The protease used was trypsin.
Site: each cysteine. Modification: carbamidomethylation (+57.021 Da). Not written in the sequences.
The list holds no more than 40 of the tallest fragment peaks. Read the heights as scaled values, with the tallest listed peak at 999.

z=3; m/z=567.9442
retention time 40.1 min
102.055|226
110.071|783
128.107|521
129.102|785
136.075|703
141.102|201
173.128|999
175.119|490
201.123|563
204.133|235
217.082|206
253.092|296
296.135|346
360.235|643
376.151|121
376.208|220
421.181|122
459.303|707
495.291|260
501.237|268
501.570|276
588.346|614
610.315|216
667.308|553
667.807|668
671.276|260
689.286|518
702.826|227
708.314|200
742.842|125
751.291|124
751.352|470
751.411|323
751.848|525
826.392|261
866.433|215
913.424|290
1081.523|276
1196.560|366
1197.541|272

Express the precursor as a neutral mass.
1700.811 Da, the result of (m/z minus 1.00728) times 3.

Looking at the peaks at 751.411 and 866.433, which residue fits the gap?
The separation is 115.022, consistent with aspartate (D) at residue mass 115.027.

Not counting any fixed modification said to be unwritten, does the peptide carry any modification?
Modifications to report: none.

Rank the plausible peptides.
* VTPAHDTNDYEVGKR [very strong]

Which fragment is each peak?
a2 = 173.128, imm. H = 110.071, y4 = 459.303, imm. Y = 136.075, y11++ iso1 = 667.807, y3 = 360.235, y5 = 588.346, b2 = 201.123, y11++ = 667.308, y13++ iso1 = 751.848, y1 = 175.119, y13++ = 751.352, y10 = 1196.560, y6 = 751.411, internal HD = 253.092, y13+++ iso1 = 501.570, y9 = 1081.523, y13+++ = 501.237, y12++ = 702.826, imm. E = 102.055, y6++ = 376.208, y7 = 866.433, internal DT = 217.082, y13-NH3++ = 742.842, internal PAHD = 421.181